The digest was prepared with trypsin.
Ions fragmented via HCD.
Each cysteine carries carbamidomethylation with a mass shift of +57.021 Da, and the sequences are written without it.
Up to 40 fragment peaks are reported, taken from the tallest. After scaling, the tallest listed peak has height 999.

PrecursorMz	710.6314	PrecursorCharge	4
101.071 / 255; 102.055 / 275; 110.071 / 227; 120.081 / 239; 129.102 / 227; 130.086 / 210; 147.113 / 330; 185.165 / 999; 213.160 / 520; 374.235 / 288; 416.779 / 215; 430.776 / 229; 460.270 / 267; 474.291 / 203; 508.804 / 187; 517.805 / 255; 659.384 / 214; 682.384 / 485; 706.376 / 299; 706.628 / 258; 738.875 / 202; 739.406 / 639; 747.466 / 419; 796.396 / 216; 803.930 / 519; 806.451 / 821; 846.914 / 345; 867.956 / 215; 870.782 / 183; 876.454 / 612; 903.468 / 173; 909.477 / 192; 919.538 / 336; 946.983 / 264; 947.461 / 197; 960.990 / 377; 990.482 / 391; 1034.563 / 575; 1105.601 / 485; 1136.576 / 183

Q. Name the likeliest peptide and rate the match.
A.
  LVIQRHLSSLTDNEQADIFERVQK [0.99]

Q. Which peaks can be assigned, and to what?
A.
Q immonium 101.07
E immonium 102.06
H immonium 110.07
F immonium 120.08
y_1-18 129.10
y_1-17 130.09
y_1 147.11
a_2 185.17
b_2 213.16
y_3 374.24
b_7(2+) 430.78
y_7(2+) 460.27
b_8(2+) 474.29
b_9-18(2+) 508.80
b_9(2+) 517.81
y_5 659.38
b_12(2+) 682.38
p-17(4+) 706.38
p-17(4+) isotope 706.63
y_12(2+) 738.88
b_13(2+) 739.41
b_6 747.47
y_13(2+) 796.40
b_14(2+) 803.93
y_6 806.45
y_14(2+) 846.91
b_15(2+) 867.96
y_22(3+) 876.45
b_16(2+) 903.47
y_23(3+) 909.48
y_7 919.54
y_16(2+) 946.98
b_17(2+) 960.99
y_17(2+) 990.48
y_8 1034.56
y_9 1105.60